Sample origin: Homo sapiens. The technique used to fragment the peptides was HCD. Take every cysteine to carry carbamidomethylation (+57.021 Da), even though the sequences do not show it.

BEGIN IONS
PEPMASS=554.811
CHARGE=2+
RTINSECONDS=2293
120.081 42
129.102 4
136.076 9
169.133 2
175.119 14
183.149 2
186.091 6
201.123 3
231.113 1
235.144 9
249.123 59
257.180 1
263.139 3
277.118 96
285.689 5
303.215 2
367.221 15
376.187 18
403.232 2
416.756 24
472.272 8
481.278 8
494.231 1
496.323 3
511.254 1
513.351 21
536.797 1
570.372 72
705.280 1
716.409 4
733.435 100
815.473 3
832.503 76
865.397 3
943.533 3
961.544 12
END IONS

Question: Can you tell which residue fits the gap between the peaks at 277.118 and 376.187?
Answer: Gap 99.069: valine (V), residue mass 99.068.

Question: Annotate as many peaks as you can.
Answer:
120.081 → F immonium
136.076 → Y immonium
175.119 → y1
235.144 → internal VY-CO
249.123 → a2
257.180 → y4^2
263.139 → internal VY
277.118 → b2
285.689 → y5^2
303.215 → y2
367.221 → y6^2
376.187 → b3
416.756 → y7^2
472.272 → y8-H2O^2
481.278 → y8^2
496.323 → y4-NH3
513.351 → y4
570.372 → y5
716.409 → y6-NH3
733.435 → y6
815.473 → y7-NH3
832.503 → y7
943.533 → y8-H2O
961.544 → y8

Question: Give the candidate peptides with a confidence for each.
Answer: FEVYGPIKR
Estimated probability: 99%
Other contenders: none found

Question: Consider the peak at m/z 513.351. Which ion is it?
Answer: The annotation at m/z 513.351 is y4, which stands for the last 4 residues (PIKR), charge 1+.